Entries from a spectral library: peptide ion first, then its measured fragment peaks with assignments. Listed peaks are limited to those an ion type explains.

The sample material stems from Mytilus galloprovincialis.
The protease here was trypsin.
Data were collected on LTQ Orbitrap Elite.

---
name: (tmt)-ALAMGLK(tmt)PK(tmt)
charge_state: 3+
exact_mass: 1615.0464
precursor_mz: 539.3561
moz: [230.1703,273.2124,301.2072,376.2756,386.2956,414.2921,455.3174,457.3310,473.3281,485.3286,601.8855,616.3693,673.3903,786.4723]
intensity: [100,11,22,16,4,12,4,3,58,21,5,11,17,12]
label: ["whole tag","a1","b1","y1","a2","b2","y2-H2O","a3","y2","b3","y7²⁺","b4","b5","b6"]
Chance of being right: 99%